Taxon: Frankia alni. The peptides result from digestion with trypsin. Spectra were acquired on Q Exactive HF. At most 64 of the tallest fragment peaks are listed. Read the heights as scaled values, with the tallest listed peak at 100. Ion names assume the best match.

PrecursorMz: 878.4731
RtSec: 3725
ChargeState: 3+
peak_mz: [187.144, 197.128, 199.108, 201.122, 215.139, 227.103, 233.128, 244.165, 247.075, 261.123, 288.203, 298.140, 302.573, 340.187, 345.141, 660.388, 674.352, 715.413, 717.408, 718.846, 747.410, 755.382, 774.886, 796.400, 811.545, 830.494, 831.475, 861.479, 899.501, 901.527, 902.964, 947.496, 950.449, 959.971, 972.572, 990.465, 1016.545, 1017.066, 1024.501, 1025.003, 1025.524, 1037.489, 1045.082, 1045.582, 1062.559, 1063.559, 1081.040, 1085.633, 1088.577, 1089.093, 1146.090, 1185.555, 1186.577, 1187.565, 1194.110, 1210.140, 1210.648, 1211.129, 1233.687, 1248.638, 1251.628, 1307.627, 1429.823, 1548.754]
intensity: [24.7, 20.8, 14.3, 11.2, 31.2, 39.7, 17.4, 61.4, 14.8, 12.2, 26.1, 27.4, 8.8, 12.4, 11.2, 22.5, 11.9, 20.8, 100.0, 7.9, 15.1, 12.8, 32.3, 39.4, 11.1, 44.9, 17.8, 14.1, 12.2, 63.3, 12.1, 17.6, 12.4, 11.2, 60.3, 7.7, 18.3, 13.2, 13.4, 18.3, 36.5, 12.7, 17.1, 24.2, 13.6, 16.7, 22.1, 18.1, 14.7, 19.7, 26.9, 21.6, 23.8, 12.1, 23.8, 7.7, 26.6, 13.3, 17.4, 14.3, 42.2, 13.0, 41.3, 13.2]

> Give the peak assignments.
660.388	y6
717.408	y7 +G
830.494	y8 +L
901.527	y9 +A
972.572	y10 +A
1085.633	y11 +I
861.479	y17²⁺
1045.082	y21²⁺
1146.090	y23²⁺ +DS
1210.140	y25²⁺ +GA
215.139	b2 +LT
1025.524	b11
1251.628	b13 +PE
1548.754	b16 +PAE
774.886	b16²⁺
1088.577	b23²⁺
747.410	y15-H2O²⁺
197.128	b2-H2O
187.144	a2
244.165	a3
199.108	int(PE-CO)
227.103	int(PE)
298.140	int(EPA)
340.187	int(LPE)
345.141	int(TGAD)
1045.582	y21²⁺ isotope

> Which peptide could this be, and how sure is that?
1) LTGADSGPGRLPEPAEIAALGMAVLAR 99%

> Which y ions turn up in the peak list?
y6, y7, y8, y9, y10, y11, y17, y21, y23 and y25.

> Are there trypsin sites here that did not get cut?
The peptide has 1, after R10.

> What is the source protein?
Coenzyme A biosynthesis bifunctional protein CoaBC (coaBC, Q0RF86), residues 170 to 196.